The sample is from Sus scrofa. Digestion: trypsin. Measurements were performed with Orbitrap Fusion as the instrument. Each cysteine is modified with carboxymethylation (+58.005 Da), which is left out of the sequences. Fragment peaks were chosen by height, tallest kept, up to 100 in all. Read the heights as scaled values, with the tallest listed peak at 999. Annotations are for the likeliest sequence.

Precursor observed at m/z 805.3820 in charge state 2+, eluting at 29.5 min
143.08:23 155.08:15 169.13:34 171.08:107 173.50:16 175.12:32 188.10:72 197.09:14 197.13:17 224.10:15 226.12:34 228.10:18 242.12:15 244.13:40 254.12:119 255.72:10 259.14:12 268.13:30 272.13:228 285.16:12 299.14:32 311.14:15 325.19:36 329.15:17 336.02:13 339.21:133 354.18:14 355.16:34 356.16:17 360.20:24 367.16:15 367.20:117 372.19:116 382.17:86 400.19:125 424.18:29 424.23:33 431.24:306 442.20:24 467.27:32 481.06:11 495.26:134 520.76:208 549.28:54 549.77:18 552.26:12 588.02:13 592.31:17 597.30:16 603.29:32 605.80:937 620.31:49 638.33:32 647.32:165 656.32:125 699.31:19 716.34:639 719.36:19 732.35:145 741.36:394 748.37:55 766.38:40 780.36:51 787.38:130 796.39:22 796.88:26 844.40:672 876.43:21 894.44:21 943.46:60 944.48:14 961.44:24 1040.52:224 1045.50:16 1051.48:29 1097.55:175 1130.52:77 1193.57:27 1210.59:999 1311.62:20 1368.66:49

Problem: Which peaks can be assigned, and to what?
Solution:
y1 +R: 175.12
y3 +GQ: 360.20
y4 +A: 431.24
y6 +GD: 603.29
y7 +P[Oxidation]: 716.34
y8 +A: 787.38
y9 +G: 844.40
y10 +V: 943.46
y11 +P: 1040.52
y11²⁺: 520.76
y12 +G: 1097.55
y12²⁺: 549.28
y13 +P[Oxidation]: 1210.59
y13²⁺: 605.80
y14²⁺ +T: 656.32
y15 +G: 1368.66
y16²⁺ +P[Oxidation]: 741.36
b3 +GAP[Oxidation]: 242.12
b4 +G: 299.14
b5 +T: 400.19
b9: 766.38
b11 +GA: 894.44
y7-NH3: 699.31
y13-NH3: 1193.57
y14-H2O²⁺: 647.32
y16-H2O²⁺: 732.35
b3-H2O: 224.10
b5-H2O: 382.17
b9-H2O: 748.37
b11-H2O: 876.43
a5: 372.19
precursor-H2O²⁺: 796.39
precursor-NH3²⁺: 796.88
internal P[Oxidation]G-CO: 143.08
internal GP: 155.08
internal PV-CO: 169.13
internal P[Oxidation]G: 171.08
internal PV: 197.13
internal P[Oxidation]GT-H2O: 254.12
internal P[Oxidation]GP: 268.13
internal P[Oxidation]GT: 272.13
internal PVGA: 325.19
internal GTP[Oxidation]G: 329.15
internal P[Oxidation]GPV: 367.20
internal P[Oxidation]GTP[Oxidation]G: 442.20
internal P[Oxidation]GPVGA: 495.26

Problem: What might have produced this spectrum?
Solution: GAP[Oxidation]GTP[Oxidation]GPVGAP[Oxidation]GDAGQR
Reliability: highly likely, 90%

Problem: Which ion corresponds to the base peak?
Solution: The ion observed at m/z 1210.59 is y13. It represents the last 13 residues (PGPVGAPGDAGQR), charge 1+.